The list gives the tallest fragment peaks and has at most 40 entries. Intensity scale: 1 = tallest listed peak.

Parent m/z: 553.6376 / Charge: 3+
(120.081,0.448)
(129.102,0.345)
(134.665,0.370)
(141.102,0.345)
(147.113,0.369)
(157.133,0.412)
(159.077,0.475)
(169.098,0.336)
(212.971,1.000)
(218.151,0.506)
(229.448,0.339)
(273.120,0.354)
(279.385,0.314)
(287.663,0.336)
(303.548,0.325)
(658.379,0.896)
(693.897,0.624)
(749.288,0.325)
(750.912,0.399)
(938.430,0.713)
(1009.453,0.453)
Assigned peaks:
147.11 → y(1)
218.15 → y(2)
658.38 → y(13)++
693.90 → y(14)++
750.91 → y(15)++
159.08 → b(2)
273.12 → b(3)
129.10 → y(1)-H2O
Possible identities:
  TGNAGSRLAC[+71.0371]GVIGIAK (prob. 90%)
Modifications: propionamide on C10
Elemental formula: C69H123N23O22S
Calculated monoisotopic mass: 1657.8934 Da
Share of listed intensity explained: 41%

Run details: Taxonomy: Bos taurus. Sample details: strain: German Holstein; material: kidney cortex and medulla; medium: total mixed ration, 15% crude protein. For digestion, trypsin was used. Source instrument: Q Exactive HF.